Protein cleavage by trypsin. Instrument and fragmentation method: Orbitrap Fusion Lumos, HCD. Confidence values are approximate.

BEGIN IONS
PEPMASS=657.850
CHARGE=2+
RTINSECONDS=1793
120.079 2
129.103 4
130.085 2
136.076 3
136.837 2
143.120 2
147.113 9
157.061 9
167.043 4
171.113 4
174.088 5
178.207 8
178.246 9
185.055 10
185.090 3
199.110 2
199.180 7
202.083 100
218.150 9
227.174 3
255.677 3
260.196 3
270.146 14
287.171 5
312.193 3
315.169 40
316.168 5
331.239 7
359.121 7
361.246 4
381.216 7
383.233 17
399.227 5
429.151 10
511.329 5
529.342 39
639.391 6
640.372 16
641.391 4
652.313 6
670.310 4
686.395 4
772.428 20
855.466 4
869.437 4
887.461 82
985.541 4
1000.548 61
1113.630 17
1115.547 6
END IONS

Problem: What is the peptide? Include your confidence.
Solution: SNLLDDQPTLAK
Match probability: 99%

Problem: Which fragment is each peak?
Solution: y1 at 147.113, y2 at 218.150, y3 at 331.239, y5 at 529.342, y7 at 772.428, y8 at 887.461, y9 at 1000.548, y10 at 1113.630, b2 at 202.083, b3 at 315.169, y1-H2O at 129.103, y1-NH3 at 130.085, y5-H2O at 511.329, y6-H2O at 639.391, y6-NH3 at 640.372, y8-H2O at 869.437, b2-NH3 at 185.055, a2 at 174.088, a3 at 287.171, int. PT at 199.110, int. PTL at 312.193, int. DDQ at 359.121, int. PTLA at 383.233

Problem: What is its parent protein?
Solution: Ferredoxin-dependent glutamate synthase (gltB, Q1XDB2, Pyropia yezoensis), residues 561 to 572 (not unique: other genes encoding it, 1).

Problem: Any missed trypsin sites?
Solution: There are none.